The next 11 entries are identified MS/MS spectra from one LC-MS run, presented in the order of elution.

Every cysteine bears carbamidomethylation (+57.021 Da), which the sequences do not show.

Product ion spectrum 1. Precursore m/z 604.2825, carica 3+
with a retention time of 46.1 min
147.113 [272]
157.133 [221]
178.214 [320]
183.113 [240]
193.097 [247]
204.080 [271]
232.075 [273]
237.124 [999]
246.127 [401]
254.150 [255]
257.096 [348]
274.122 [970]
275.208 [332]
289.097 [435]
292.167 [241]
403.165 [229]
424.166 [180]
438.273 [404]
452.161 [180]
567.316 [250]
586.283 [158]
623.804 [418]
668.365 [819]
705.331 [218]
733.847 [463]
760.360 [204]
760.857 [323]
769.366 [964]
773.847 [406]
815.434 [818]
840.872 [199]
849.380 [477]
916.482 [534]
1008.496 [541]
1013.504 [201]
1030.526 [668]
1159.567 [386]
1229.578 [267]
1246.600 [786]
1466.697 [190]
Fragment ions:
147.11  y(1)
275.21  y(2)
438.27  y(3)
567.32  y(4)
668.37  y(5)
815.43  y(6)
916.48  y(7)
1030.53  y(8)
1159.57  y(9)
1246.60  y(10)
623.80  y(10)^2+
705.33  y(11)^2+
1466.70  y(12)
733.85  y(12)^2+
769.37  y(13)^2+
849.38  y(14)^2+
274.12  b(2)
1013.50  y(8)-17
1229.58  y(10)-17
760.36  y(13)-18^2+
760.86  y(13)-17^2+
840.87  y(14)-17^2+
246.13  a(2)
204.08  internal CA-28
232.08  internal CA
289.10  internal CAG
292.17  internal YK
452.16  internal CAGY
Best hit: LCAGYSENTFTEYKK (very high, 99%)

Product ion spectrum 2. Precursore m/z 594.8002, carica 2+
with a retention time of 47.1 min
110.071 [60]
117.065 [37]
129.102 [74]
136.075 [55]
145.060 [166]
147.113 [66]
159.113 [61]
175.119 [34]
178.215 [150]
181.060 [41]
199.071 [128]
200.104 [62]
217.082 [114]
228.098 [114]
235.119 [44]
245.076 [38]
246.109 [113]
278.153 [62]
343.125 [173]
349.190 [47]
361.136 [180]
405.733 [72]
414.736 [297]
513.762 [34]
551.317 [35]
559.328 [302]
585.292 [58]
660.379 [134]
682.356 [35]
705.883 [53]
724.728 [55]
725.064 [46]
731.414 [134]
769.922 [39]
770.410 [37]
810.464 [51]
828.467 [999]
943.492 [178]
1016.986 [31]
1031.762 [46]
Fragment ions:
147.11  y(1)
278.15  y(2)
349.19  y(3)
559.33  y(5)
660.38  y(6)
731.41  y(7)
828.47  y(8)
414.74  y(8)^2+
943.49  y(9)
145.06  b(2)
246.11  b(3)
361.14  b(4)
129.10  y(1)-18
405.73  y(8)-18^2+
228.10  b(3)-18
343.13  b(4)-18
117.07  a(2)
199.07  internal TD-18
217.08  internal TD
551.32  internal PATPLA
Best hit: SGTDPATPLAMK (very high, 99%)

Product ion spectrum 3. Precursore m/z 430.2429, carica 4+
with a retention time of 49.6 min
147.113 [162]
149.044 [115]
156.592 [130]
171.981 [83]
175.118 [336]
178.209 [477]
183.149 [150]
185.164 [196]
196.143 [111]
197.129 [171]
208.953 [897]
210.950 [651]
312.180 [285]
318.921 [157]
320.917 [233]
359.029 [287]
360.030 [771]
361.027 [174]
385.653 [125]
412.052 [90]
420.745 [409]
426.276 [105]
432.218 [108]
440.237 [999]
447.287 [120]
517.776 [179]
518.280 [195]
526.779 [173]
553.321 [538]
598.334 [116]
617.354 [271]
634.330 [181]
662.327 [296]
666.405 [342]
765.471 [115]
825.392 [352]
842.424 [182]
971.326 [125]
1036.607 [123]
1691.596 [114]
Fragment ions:
175.12  y(1)
312.18  y(2)
156.59  y(2)^2+
440.24  y(4)
553.32  y(5)
666.41  y(6)
765.47  y(7)
447.29  y(8)^2+
662.33  b(6)
825.39  b(7)
526.78  b(9)^2+
517.78  b(9)-18^2+
634.33  a(6)
518.28  b(9)-18^2+ iso1
Best hit: SSRPSFYKVILGAHR (very high, 99%)

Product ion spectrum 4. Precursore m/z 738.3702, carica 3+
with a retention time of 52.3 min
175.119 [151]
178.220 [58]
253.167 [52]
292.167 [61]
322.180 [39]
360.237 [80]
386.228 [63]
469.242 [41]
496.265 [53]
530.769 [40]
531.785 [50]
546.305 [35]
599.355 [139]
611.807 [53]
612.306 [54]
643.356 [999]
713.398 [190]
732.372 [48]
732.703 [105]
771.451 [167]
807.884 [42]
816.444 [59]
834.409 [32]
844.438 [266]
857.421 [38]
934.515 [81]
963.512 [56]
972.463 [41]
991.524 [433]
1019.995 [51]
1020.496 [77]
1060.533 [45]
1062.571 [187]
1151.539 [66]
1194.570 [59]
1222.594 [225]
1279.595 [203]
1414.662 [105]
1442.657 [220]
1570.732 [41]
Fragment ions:
175.12  y(1)
360.24  y(3)
546.31  y(5)
643.36  y(6)
322.18  y(6)^2+
771.45  y(7)
386.23  y(7)^2+
934.52  y(8)
991.52  y(9)
496.27  y(9)^2+
1062.57  y(10)
531.79  y(10)^2+
611.81  y(11)^2+
807.88  y(14)^2+
972.46  y(17)^2+
599.36  b(5)
713.40  b(6)
844.44  b(7)
1151.54  b(9)
1279.60  b(11)
1442.66  b(12)
834.41  b(14)^2+
1020.00  b(18)^2+
253.17  b(2)-17
816.44  a(7)
1414.66  a(12)
732.37  precursor-18^3+
732.70  precursor-17^3+
292.17  internal YK
469.24  internal PGEGK
612.31  y(11)^2+ iso1
1020.50  b(18)^2+ iso1
Best hit: IRITDNMFCAGYKPGEGKR (very high, 99%)

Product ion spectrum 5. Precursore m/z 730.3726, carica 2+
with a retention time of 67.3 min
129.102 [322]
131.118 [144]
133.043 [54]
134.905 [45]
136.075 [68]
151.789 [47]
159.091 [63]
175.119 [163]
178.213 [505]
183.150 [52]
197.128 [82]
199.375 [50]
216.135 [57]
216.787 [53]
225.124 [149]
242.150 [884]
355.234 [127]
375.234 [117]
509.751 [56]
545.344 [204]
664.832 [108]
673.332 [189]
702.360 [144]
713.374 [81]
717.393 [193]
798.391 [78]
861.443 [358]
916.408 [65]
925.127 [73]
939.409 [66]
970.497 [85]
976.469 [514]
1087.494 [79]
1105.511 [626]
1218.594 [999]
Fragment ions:
175.12  y(1)
375.23  y(3)
545.34  y(5)
717.39  y(7)
861.44  y(9)
976.47  y(10)
1105.51  y(11)
1218.59  y(12)
242.15  b(2)
355.23  b(3)
1087.49  y(11)-18
664.83  y(13)-18^2+
225.12  b(2)-17
Best hit: IQIEDGSGDAVLSR (very high, 99%)

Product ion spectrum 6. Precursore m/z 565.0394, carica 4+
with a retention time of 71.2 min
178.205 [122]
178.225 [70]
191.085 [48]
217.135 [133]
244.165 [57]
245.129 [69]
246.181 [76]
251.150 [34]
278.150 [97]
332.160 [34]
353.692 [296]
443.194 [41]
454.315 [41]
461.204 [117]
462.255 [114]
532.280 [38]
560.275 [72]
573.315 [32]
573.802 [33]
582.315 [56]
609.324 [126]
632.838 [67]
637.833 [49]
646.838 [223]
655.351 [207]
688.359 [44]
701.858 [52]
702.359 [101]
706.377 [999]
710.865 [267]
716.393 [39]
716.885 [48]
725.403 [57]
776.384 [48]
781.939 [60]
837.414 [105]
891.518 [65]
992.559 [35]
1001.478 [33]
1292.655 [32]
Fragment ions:
246.18  y(2)
462.26  y(4)
609.32  y(5)
706.38  y(6)
353.69  y(6)^2+
837.41  y(7)
532.28  y(19)^4+
891.52  b(8)
992.56  b(9)
582.32  b(11)^2+
1292.66  b(12)
646.84  b(12)^2+
710.87  b(13)^2+
776.38  b(14)^2+
573.32  b(11)-18^2+
573.80  b(11)-17^2+
637.83  b(12)-18^2+
701.86  b(13)-18^2+
702.36  b(13)-17^2+
191.09  a(2)
217.14  internal PF-28
245.13  internal PF
332.16  internal PFS
461.20  internal PFSE
560.28  internal PFSEV
Best hit: MSGKKLFVTNGEQMPFSEVK (high, 90%)

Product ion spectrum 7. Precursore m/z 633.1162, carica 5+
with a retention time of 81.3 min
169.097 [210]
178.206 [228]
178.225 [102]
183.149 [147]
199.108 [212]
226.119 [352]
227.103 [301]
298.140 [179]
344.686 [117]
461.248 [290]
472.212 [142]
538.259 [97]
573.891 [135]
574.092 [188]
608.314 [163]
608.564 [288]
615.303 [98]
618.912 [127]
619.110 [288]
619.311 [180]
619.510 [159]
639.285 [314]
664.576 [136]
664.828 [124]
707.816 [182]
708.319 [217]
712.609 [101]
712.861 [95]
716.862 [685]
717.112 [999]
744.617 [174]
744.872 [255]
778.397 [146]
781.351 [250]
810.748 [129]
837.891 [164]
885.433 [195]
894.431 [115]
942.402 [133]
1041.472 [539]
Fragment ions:
344.69  y(5)^2+
639.29  y(11)^2+
707.82  y(12)^2+
472.21  y(12)^3+
781.35  y(13)^2+
837.89  y(14)^2+
894.43  y(15)^2+
885.43  y(23)^3+
618.91  y(27)^5+
169.10  b(2)
298.14  b(3)
538.26  b(10)^2+
619.11  y(27)^5+ iso1
619.31  y(27)^5+ iso2
619.51  y(27)^5+ iso3
708.32  y(12)^2+ iso1
Best hit: APEPINTQSHSVLILFHSDNSGENRGWR (high, 90%)

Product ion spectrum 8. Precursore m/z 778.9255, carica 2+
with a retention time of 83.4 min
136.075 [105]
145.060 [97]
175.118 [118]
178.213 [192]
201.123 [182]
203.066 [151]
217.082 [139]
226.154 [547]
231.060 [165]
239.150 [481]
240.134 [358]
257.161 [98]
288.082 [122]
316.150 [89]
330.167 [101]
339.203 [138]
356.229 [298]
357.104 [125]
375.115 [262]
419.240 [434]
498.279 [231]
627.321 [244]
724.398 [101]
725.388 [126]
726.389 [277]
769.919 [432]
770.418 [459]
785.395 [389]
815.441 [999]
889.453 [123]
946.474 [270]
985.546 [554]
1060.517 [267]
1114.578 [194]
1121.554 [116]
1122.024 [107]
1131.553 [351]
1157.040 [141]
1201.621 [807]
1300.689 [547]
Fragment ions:
175.12  y(1)
419.24  y(3)
815.44  y(7)
985.55  y(9)
1201.62  y(11)
1300.69  y(12)
257.16  b(2)
356.23  b(3)
239.15  b(2)-18
240.13  b(2)-17
339.20  b(3)-17
724.40  b(7)-18
725.39  b(7)-17
769.92  precursor-18^2+
770.42  precursor-17^2+
217.08  internal SE
316.15  internal VSE
Best hit: QKVSEGLPALDFPR (very high, 99%)

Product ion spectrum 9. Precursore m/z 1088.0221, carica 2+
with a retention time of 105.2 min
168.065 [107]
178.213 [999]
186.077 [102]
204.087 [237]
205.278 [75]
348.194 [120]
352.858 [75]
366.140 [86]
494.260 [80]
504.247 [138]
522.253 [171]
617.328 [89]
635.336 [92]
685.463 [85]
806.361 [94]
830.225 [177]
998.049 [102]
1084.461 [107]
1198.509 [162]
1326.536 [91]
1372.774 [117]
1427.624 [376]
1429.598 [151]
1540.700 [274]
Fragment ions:
806.36  y(7)
1084.46  y(9)
1198.51  y(10)
1427.62  y(12)
1540.70  y(13)
522.25  b(5)
635.34  b(6)
504.25  b(5)-18
617.33  b(6)-18
494.26  a(5)
348.19  internal SFI
Best hit: LSSSFIITQNMFCAGYHAK (high, 90%)

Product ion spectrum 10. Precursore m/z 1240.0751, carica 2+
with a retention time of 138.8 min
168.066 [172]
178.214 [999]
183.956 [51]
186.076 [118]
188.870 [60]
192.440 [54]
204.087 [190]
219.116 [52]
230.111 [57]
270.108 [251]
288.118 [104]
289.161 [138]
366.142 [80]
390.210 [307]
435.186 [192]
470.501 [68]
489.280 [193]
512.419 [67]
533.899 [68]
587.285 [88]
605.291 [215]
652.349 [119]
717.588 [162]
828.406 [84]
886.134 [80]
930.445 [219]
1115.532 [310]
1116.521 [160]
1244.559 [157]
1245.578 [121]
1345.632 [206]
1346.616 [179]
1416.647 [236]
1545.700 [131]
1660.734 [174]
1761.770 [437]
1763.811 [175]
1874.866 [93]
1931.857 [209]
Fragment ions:
289.16  y(3)
390.21  y(4)
489.28  y(5)
652.35  y(6)
930.45  y(8)
1115.53  y(10)
1244.56  y(11)
1345.63  y(12)
1416.65  y(13)
1545.70  y(14)
1660.73  y(15)
1761.77  y(16)
1874.87  y(17)
1931.86  y(18)
288.12  b(3)
435.19  b(4)
605.29  b(6)
270.11  b(3)-18
587.29  b(6)-18
1116.52  b(11)-18
1346.62  b(13)-18
Best hit: DTAFLGITDEATEGQFMYVTGGR (very high, 99%)

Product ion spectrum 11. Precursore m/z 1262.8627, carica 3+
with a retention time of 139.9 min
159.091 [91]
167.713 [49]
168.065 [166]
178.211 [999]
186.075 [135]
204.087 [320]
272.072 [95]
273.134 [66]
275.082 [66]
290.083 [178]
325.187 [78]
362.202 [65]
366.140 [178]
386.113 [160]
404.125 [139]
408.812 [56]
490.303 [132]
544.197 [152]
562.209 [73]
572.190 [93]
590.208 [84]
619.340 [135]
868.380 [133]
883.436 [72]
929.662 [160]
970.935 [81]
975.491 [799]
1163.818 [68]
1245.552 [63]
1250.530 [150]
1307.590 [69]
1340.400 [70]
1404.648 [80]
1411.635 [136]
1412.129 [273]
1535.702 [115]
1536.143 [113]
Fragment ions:
362.20  y(3)
490.30  y(4)
619.34  y(5)
975.49  y(8)
1250.53  y(10)
868.38  y(14)^2+
1411.64  y(24)^2+
290.08  b(2)
404.13  b(3)
590.21  b(4)
272.07  b(2)-18
386.11  b(3)-18
572.19  b(4)-18
562.21  a(4)
275.08  internal CN
325.19  internal PIN
159.09  imm. W
1412.13  y(24)^2+ iso1
Best hit: ECNWQSCPINCLLGDFGPWSDCDPCVEKQSK (high, 90%)

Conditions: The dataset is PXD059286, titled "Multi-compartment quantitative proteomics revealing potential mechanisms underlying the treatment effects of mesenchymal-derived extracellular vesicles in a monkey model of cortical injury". The sample was obtained from Macaca mulatta. Recorded for this sample: material: depleted plasma; health: cortical injury of primary motor cortex; time: 14 days after injury (before second infusion). Cleavage enzyme: trypsin. Tandem mass spectra were obtained on Orbitrap Fusion Lumos by means of HCD fragmentation.